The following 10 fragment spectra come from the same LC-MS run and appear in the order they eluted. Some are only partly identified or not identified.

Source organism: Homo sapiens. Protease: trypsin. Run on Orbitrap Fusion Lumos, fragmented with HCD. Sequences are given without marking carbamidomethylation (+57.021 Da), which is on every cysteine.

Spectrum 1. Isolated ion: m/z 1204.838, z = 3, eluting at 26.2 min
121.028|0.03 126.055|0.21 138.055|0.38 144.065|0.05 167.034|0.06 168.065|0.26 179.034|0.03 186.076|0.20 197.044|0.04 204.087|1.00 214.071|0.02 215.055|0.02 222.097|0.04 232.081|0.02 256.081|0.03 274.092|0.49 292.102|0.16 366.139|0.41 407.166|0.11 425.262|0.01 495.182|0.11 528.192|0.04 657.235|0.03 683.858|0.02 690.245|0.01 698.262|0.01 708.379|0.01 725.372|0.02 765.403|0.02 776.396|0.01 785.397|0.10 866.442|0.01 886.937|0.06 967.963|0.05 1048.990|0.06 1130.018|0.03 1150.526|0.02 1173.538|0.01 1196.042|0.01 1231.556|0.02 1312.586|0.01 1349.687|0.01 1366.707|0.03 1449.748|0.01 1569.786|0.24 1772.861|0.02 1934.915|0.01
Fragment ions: 425.262: y3 +HLR; 708.379: y6 +PGE; 765.403: y7 +G; 866.442: y8 +T; 138.055: ox HexNAc fragment; 144.065: ox HexNAc fragment; 168.065: ox HexNAc-2H2O; 186.076: ox HexNAc-H2O; 204.087: ox HexNAc; 274.092: ox NeuAc-H2O; 292.102: ox NeuAc; 366.139: ox HexHexNAc; 528.192: ox Hex2HexNAc; 657.235: ox HexHexNAcNeuAc; 683.858: Y0++; 785.397: Y1++; 886.937: Y2++; 967.963: Y3++; 1048.990: Y4++; 1130.018: Y5++; 1366.707: Y0; 1569.786: Y1; 1772.861: Y2; 1934.915: Y3
Candidate: VVN(+2245.80)STTGPGEHLR (probable)
Mods: an N-glycan of composition HexNAc5Hex4NeuAc2 on N3
Formula: C143H234N26O81
Share of listed intensity explained: 81%
Cleavages seen: 4 of 12
Precursor neutral mass: 3611.492 Da

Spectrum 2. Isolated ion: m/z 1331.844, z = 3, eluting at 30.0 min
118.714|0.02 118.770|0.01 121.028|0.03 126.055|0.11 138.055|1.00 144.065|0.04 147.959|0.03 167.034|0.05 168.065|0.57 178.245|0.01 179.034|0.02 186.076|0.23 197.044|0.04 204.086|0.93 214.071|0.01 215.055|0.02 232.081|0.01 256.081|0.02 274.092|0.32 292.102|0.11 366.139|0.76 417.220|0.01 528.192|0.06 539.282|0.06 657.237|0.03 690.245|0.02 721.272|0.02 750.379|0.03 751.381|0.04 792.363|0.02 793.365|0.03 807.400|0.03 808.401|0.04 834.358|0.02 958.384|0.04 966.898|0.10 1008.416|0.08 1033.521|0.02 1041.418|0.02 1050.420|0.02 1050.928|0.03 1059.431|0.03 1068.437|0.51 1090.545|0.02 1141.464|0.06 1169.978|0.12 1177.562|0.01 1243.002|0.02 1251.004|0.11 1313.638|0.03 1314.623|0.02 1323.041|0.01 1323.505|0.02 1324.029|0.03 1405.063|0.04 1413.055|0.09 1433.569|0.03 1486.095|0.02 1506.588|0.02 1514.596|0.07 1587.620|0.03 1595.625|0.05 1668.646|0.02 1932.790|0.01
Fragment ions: 417.220: y4; 721.272: b6; 834.358: b7 +L; 138.055: ox HexNAc fragment; 144.065: ox HexNAc fragment; 168.065: ox HexNAc-2H2O; 186.076: ox HexNAc-H2O; 204.086: ox HexNAc; 274.092: ox NeuAc-H2O; 292.102: ox NeuAc; 366.139: ox HexHexNAc; 528.192: ox Hex2HexNAc; 657.237: ox HexHexNAcNeuAc; 966.898: Y0++; 1068.437: Y1++; 1141.464: Y1+Fuc++; 1169.978: Y2++; 1243.002: Y2+Fuc++; 1251.004: Y3++; 1413.055: Y5++; 1932.790: Y0
Candidate: HEEGHMLN(+2059.73)CTCFGQGR via the M+1 peak (probable)
Mods: an N-glycan of composition HexNAc4Hex5Fuc1NeuAc1 on N8
Formula: C156H246N32O83S3
Share of listed intensity explained: 80%
Cleavages seen: 3 of 15
Precursor neutral mass: 3992.510 Da (M+1 peak)

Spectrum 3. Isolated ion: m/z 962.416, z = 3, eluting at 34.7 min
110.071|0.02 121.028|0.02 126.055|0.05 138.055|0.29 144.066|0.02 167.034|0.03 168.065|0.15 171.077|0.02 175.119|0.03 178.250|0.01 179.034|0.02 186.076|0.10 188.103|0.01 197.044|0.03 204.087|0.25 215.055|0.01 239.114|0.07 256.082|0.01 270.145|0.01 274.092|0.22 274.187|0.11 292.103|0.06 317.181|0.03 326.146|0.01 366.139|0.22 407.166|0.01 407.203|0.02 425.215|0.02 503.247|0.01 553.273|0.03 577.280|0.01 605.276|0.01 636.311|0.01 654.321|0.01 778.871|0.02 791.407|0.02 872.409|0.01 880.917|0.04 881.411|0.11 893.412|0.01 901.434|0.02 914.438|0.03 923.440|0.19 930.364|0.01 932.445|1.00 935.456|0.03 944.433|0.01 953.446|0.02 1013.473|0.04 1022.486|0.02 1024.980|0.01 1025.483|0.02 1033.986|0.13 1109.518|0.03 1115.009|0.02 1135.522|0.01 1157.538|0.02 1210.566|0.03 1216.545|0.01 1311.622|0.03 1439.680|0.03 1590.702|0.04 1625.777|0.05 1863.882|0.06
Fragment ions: 175.119: y1 +R; 274.187: y2 +V; 791.407: y7; 935.456: y9 +GS; 1022.486: y10 +S; 1109.518: y11 +S; 1210.566: y12 +T; 1311.622: y13 +T; 1439.680: y14 +Q; 1625.777: y16 +SV; 239.114: b2 +HT; 326.146: b3 +S; 425.215: b4 +V; 553.273: b5 +Q; 654.321: b6 +T; 1590.702: b16; 407.203: b4-H2O; 636.311: b6-H2O; 605.276: b13-H2O++; 138.055: ox HexNAc fragment; 144.066: ox HexNAc fragment; 168.065: ox HexNAc-2H2O; 186.076: ox HexNAc-H2O; 204.087: ox HexNAc; 274.092: ox NeuAc-H2O; 292.103: ox NeuAc; 366.139: ox HexHexNAc; 932.445: Y0++; 1033.986: Y1++; 1863.882: Y0; 110.071: imm H
Candidate: HTSVQTTSSGSGPFTDVR with O-linked sugar of composition HexNAc2Hex2NeuAc1 (+1021.360 Da); the site is not settled (probable)
Precursor neutral mass: 2884.226 Da

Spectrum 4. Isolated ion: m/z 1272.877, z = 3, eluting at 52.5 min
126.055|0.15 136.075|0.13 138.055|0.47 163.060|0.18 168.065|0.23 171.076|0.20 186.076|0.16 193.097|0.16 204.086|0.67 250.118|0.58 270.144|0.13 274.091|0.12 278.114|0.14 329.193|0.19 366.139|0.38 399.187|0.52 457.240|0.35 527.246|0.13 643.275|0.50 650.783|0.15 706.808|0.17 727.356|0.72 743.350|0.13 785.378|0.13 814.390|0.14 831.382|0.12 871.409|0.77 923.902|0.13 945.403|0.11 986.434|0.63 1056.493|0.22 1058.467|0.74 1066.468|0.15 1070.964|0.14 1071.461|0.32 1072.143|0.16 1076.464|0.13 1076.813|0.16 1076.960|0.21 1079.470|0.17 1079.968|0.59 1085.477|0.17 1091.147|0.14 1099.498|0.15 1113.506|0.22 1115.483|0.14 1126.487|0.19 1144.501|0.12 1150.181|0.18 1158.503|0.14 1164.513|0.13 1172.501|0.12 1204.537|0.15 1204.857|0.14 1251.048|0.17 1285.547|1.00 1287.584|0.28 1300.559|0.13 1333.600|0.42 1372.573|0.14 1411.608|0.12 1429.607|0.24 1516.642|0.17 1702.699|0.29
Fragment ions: none made
Candidate: not identified
Precursor neutral mass: 3815.609 Da

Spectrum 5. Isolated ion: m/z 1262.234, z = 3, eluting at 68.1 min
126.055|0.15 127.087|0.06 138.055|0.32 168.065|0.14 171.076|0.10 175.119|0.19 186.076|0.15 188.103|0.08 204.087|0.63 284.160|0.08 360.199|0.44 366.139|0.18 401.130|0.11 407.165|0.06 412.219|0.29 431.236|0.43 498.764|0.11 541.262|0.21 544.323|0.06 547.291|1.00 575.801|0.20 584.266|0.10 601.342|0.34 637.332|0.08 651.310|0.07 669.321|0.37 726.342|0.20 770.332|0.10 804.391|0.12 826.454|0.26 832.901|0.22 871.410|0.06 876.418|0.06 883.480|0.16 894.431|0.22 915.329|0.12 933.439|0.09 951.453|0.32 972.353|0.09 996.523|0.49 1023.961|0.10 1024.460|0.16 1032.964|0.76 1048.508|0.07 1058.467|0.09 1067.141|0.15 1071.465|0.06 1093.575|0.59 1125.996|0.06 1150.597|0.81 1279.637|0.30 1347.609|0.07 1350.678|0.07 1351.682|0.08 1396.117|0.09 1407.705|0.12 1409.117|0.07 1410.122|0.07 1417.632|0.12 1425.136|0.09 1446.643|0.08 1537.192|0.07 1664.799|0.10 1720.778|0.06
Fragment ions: none made
Candidate: unidentified
Precursor neutral mass: 3783.680 Da

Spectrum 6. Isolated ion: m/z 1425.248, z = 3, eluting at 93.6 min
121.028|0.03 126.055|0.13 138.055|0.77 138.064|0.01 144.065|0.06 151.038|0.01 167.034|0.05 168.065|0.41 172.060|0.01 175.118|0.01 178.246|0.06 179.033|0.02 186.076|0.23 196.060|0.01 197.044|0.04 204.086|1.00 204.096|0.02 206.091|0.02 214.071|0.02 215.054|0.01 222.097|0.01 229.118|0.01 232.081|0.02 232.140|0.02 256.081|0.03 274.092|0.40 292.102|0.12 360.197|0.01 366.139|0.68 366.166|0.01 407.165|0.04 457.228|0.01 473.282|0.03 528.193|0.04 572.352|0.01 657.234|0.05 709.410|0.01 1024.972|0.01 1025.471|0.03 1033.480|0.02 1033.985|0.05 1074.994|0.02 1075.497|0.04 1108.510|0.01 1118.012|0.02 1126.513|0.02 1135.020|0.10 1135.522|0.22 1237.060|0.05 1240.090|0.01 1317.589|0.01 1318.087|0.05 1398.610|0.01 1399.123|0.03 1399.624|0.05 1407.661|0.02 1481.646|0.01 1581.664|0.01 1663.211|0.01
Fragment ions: 175.118: y1 +R; 232.140: y2 +G; 360.197: y3 +Q; 473.282: y4 +L; 572.352: y5 +V; 709.410: y6 +H; 229.118: b2 +DI; 457.228: b4 +VE; 138.055: ox HexNAc fragment; 144.065: ox HexNAc fragment; 168.065: ox HexNAc-2H2O; 186.076: ox HexNAc-H2O; 204.086: ox HexNAc; 274.092: ox NeuAc-H2O; 292.102: ox NeuAc; 366.139: ox HexHexNAc; 528.193: ox Hex2HexNAc; 657.234: ox HexHexNAcNeuAc; 1033.480: Y0++; 1135.020: Y1++; 1317.589: Y3++; 1398.610: Y4++; 1033.985: Y0++ isotope; 1135.522: Y1++ isotope; 1399.123: Y4++ isotope; 1399.624: Y4++ 2nd isotope
Candidate: DIVEYYNDSNGSHVLQGR plus an N-glycan near 2206 Da; its composition is open, taking the precursor as the M+2 isotope peak (probable)
Precursor neutral mass: 4272.722 Da

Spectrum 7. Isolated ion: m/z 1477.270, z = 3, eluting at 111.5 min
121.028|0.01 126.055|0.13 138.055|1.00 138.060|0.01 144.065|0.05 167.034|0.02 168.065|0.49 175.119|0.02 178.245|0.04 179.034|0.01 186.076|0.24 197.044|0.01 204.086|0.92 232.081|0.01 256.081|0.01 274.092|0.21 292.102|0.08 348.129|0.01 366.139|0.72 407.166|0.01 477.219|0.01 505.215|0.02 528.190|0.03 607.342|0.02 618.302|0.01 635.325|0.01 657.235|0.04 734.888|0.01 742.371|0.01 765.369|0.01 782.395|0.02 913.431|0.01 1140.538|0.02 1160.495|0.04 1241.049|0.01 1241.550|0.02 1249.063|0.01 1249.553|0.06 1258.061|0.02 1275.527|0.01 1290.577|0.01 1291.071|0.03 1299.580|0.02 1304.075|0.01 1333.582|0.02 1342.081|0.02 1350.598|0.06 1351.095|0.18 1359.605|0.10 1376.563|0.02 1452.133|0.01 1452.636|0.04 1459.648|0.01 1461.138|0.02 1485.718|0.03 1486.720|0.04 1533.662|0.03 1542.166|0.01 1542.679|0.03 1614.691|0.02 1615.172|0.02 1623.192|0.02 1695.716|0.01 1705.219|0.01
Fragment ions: none made
Candidate: no reliable match
Precursor neutral mass: 4428.788 Da

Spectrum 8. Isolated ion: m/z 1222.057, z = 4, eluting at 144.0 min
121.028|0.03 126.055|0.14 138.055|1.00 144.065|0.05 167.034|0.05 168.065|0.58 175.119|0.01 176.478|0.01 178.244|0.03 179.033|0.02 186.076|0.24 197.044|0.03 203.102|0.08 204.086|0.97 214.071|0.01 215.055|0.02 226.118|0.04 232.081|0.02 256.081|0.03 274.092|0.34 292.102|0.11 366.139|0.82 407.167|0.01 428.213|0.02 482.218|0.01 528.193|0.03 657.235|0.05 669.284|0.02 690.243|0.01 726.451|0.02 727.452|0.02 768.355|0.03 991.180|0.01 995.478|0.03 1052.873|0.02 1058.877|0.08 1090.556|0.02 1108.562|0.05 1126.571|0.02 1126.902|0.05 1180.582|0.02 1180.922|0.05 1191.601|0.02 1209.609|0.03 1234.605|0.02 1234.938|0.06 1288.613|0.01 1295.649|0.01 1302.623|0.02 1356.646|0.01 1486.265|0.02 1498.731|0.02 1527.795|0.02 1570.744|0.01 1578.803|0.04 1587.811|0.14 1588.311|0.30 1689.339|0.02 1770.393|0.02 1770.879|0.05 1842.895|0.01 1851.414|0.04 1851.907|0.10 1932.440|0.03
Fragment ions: 175.119: y1 +R; 482.218: y3 +CF; 1295.649: y10; 669.284: b6; 768.355: b7 +V; 995.478: b9 +NL; 1108.562: b10 +I; 1209.609: b11 +T; 1180.582: y9-H2O; 1090.556: b10-H2O; 1191.601: b11-H2O; 138.055: ox HexNAc fragment; 144.065: ox HexNAc fragment; 168.065: ox HexNAc-2H2O; 186.076: ox HexNAc-H2O; 204.086: ox HexNAc; 274.092: ox NeuAc-H2O; 292.102: ox NeuAc; 366.139: ox HexHexNAc; 528.193: ox Hex2HexNAc; 657.235: ox HexHexNAcNeuAc; 991.180: Y0+++; 1058.877: Y1+++; 1126.571: Y2+++; 1234.605: Y4+++; 1288.613: Y5+++; 1486.265: Y0++; 1587.811: Y1++; 1689.339: Y2++; 1851.414: Y4++; 1932.440: Y5++; 1126.902: Y2+++ isotope; 1234.938: Y4+++ isotope; 1588.311: Y1++ isotope; 1851.907: Y4++ isotope
Candidate: ESVTDHVNLITPLEKPLQN(+1913.68)FTLCFR (probable)
Mods: an N-glycan of composition HexNAc4Hex5NeuAc1 on N19
Formula: C206H330N40O93S
Share of listed intensity explained: 86%
Cleavages seen: 8 of 24
Precursor neutral mass: 4884.199 Da

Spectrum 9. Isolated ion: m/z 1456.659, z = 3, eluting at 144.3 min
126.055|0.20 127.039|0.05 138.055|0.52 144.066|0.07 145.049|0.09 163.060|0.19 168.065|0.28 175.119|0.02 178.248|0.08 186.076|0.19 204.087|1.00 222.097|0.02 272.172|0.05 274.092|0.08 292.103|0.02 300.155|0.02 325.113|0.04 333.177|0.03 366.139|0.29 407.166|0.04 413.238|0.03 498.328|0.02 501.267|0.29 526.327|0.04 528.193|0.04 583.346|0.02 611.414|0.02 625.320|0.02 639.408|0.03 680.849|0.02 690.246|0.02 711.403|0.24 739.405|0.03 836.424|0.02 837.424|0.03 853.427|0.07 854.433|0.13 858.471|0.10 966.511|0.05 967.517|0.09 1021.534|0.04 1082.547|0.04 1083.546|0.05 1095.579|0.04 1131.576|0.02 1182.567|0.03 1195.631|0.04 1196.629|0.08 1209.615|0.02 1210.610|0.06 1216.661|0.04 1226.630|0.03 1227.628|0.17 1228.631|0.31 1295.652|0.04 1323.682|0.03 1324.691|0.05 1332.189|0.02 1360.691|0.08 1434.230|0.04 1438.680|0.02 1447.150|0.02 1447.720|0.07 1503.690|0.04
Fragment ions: none made
Candidate: no peptide assigned
Precursor neutral mass: 4366.955 Da

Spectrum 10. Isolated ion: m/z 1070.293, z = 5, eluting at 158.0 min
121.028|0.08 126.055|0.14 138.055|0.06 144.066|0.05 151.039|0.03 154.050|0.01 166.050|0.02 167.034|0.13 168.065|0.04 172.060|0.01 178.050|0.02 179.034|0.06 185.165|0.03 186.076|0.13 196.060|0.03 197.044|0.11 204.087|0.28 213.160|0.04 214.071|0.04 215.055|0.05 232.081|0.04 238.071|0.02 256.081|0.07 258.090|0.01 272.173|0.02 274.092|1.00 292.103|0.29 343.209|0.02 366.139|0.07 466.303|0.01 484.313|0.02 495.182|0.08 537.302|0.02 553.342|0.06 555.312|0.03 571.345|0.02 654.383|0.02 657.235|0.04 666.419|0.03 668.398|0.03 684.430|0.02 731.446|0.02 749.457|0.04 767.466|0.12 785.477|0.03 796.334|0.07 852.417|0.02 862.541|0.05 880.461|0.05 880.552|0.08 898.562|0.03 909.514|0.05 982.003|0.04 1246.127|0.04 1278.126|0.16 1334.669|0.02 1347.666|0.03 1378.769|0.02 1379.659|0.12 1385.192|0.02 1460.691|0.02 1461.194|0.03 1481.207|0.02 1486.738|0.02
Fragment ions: none made
Candidate: no reliable match
Precursor neutral mass: 5346.429 Da